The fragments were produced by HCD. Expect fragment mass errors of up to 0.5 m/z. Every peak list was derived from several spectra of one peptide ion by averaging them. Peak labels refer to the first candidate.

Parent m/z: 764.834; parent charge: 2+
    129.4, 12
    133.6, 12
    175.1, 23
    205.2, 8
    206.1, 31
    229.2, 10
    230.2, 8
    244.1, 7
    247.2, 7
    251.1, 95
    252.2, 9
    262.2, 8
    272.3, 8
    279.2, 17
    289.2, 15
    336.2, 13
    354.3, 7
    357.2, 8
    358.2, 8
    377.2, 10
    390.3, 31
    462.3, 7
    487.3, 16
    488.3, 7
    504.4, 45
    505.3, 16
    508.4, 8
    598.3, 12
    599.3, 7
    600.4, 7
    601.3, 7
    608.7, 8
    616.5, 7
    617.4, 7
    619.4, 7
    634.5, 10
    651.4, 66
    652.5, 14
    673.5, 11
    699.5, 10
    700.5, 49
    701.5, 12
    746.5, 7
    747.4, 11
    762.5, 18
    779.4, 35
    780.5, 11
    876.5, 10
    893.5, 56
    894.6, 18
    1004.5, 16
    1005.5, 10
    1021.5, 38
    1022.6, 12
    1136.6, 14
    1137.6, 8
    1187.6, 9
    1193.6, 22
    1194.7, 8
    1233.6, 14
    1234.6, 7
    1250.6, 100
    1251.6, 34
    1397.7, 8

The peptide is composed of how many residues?
13 residues in total.

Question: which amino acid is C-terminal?
The residue is arginine (R).

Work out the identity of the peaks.
y1 +R 175.1; y2 +N 289.2; y3 +T 390.3; y4 +N 504.4; y5 +F 651.4; y6 +Q 779.4; y7 +N 893.5; y8 +Q 1021.5; y9 +D 1136.6; y10 +G 1193.6; y11 +G 1250.6; y12 +F 1397.7; y12²⁺ 699.5; b2 +MF 279.2; b3 +G 336.2; b5 +GD 508.4; y2-NH3 272.3; y4-NH3 487.3; y6-NH3 762.5; y7-NH3 876.5; y8-NH3 1004.5; y11-NH3 1233.6; b2-NH3 262.2; b6-NH3 619.4; a2 251.1; y4-NH3 iso1 488.3; y4 iso1 505.3; y5 iso1 652.5; y6 iso1 780.5; y7 iso1 894.6; y8-NH3 iso1 1005.5; y8 iso1 1022.6; y9 iso1 1137.6; y10 iso1 1194.7; y11-NH3 iso1 1234.6; y11 iso1 1251.6

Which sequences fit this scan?
  MFGGDQNQFNTNR (almost certain)